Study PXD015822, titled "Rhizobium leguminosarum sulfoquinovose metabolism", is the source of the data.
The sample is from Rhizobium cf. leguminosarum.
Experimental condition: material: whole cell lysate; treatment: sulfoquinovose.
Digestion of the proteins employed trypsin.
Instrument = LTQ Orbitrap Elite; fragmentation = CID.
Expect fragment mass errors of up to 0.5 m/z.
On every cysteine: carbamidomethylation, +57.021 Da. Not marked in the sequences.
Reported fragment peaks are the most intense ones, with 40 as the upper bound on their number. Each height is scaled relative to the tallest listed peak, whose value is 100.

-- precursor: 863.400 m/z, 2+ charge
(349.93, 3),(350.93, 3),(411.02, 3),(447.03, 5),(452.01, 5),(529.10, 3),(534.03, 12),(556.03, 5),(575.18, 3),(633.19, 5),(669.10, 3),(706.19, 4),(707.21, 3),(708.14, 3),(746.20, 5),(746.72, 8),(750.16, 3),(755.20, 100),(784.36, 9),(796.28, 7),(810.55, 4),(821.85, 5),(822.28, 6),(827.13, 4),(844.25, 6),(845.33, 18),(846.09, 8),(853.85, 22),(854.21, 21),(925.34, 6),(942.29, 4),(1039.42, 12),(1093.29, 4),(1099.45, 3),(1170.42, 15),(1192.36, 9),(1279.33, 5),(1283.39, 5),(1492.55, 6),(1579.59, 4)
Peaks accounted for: y4 = 447.03, y5 = 534.03, b5 = 556.03, y6 = 633.19, b6-H2O = 669.10, y13++ = 755.20, b7-NH3 = 784.36, y7 = 796.28, parent-H2O++ = 854.21, y8 = 925.34, y9 = 1039.42, b9 = 1093.29, y10 = 1170.42, b10 = 1192.36, b11 = 1279.33, y11 = 1283.39, b14 = 1579.59
Possible peptides:
- DTPEIMNEYVSNVSK: near certain, 99%
Intensity explained: 63% | Bond coverage: 10 of 14 | Observed mass: 1724.785 Da | Stretches of unproven order: D1-T2, P3-E4, N12-S14